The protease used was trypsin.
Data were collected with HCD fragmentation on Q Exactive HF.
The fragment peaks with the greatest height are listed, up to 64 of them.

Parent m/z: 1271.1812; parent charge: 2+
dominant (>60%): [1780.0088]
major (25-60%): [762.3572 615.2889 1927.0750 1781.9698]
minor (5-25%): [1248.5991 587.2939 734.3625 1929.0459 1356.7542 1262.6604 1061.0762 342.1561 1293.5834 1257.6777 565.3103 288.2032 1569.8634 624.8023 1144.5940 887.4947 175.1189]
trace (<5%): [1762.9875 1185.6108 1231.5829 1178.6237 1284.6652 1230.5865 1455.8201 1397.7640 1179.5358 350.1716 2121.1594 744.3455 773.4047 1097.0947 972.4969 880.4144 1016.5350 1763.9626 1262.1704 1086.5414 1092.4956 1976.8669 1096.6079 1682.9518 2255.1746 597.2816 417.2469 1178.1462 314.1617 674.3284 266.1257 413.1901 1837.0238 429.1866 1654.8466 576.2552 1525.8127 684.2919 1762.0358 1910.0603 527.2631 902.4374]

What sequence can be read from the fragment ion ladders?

The precursor is at m/z 1271.1812, its charge is 2+, and its neutral mass is 2540.348 Da.

The y ions, taken from the C-terminus, build up from water plus a proton (19.018):
y1 175.1189: +156.1011 = R
y2 288.2032: +113.0843 = L/I
y3 417.2469: +129.0437 = E
y? 887.4947: +470.2478 = a gap, left open
y? 1016.5350: +129.0403 = E
y? 1144.5940: +128.0590 = Q
y? 1257.6777: +113.0837 = L/I
y? 1356.7542: +99.0765 = V
y? 1455.8201: +99.0659 = V
y? 1569.8634: +114.0433 = N
y? 1682.9518: +113.0884 = L/I
y? 1780.0088: +97.0570 = P
y? 1927.0750: +147.0662 = F
y? 2121.1594: +194.0844 = H(+57.02)
Taking the last y ion from MH+ leaves 420.20 = a gap, left open

The b ladder begins at 1.007 (a proton) and is read from the N-terminus:
b? 350.1716: +349.1643 = a gap, left open
b? 615.2889: +265.1173 = a gap that could be H + Q
b? 762.3572: +147.0683 = F
b? 972.4969: +210.1397 = a gap that could be L/I + P
b? 1086.5414: +114.0445 = N
b? 1185.6108: +99.0694 = V
b? 1284.6652: +99.0544 = V
b? 1397.7640: +113.0988 = L/I
b? 1525.8127: +128.0487 = Q
b? 1654.8466: +129.0339 = E

From b 350.1716, y 2121.1594 and the neutral mass: 71.03 = A

Result: [gap 349.1643]AH[+57.0215]FPLNVVLQE[gap 470.2478]ELR, incomplete where a mass is shown. Any L could be I.

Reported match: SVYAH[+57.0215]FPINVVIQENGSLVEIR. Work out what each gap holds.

The gap of 349.1643 is SVY, calculated 349.164.
The gap of 470.2478 is NGSLV, calculated 470.249.
The peptide's calculated mass is 2540.339 Da.

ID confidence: 0.90
Peak identities: 175.1189 y_1 | 288.2032 y_2 | 417.2469 y_3 | 887.4947 y_8 | 1016.5350 y_9 | 1144.5940 y_10 | 1257.6777 y_11 | 1356.7542 y_12 | 1455.8201 y_13 | 1569.8634 y_14 | 1682.9518 y_15 | 1780.0088 y_16 | 1927.0750 y_17 | 2121.1594 y_18 | 1061.0762 y_18++ | 1096.6079 y_19++ | 1178.1462 y_20++ | 350.1716 b_3 | 615.2889 b_5 | 762.3572 b_6 | 972.4969 b_8 | 1086.5414 b_9 | 1185.6108 b_10 | 1284.6652 b_11 | 1397.7640 b_12 | 1525.8127 b_13 | 1654.8466 b_14 | 1762.9875 y_16-NH3 | 1910.0603 y_17-NH3 | 597.2816 b_5-H2O | 744.3455 b_6-H2O | 587.2939 a_5 | 734.3625 a_6 | 1262.1704 p-H2O++ | 1262.6604 p-NH3++ | 266.1257 internal-AH[+57.0215] | 314.1617 internal-H[+57.0215]F-CO | 342.1561 internal-H[+57.0215]F | 429.1866 internal-YAH[+57.0215] | 576.2552 internal-YAH[+57.0215]F